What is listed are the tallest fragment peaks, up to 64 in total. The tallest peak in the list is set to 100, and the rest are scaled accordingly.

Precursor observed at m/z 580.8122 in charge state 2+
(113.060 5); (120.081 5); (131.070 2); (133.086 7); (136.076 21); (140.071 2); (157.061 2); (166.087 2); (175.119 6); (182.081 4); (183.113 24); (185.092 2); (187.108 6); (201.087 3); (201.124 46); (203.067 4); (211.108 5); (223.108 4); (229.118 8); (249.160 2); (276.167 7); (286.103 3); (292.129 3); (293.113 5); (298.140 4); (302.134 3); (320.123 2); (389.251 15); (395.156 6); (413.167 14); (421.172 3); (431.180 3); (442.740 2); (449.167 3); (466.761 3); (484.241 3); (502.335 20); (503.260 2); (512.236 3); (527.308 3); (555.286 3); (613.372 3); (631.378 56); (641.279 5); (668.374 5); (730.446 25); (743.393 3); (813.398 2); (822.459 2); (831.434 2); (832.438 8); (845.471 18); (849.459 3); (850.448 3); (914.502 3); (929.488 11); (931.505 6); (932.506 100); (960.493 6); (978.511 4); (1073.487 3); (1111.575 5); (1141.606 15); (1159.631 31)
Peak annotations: 175.12 (y1 +R); 276.17 (y2 +T); 389.25 (y3 +I); 502.34 (y4 +I); 631.38 (y5 +E); 730.45 (y6 +V); 845.47 (y7 +D); 932.51 (y8 +S); 466.76 (y8 2+); 229.12 (b2 +EV); 431.18 (b4 +SD); 613.37 (y5-H2O); 914.50 (y8-H2O); 211.11 (b2-H2O); 298.14 (b3-H2O); 413.17 (b4-H2O); 512.24 (b5-H2O); 641.28 (b6-H2O); 201.12 (a2); 187.11 (internal-VS); 203.07 (internal-SD); 302.13 (internal-VSD)
What it could be:
  EVSDVEIITR 0.99
Formula: C49H85N13O19
Calculated monoisotopic mass: 1159.6085 Da
Precursor error: +1.2 ppm
Share of listed intensity explained: 61%
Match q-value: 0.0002
Observed mass: 1159.610 Da

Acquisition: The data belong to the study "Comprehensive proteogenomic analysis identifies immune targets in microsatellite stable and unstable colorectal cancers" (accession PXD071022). Species of origin: Homo sapiens. Sample details: material: primary tumor tissue (colon); clinical group: colorectal adenocarcinoma; extract: HLA class I peptides (W6/32 immunoprecipitation). The samples were not digested with a protease. Data acquired on Orbitrap Ascend.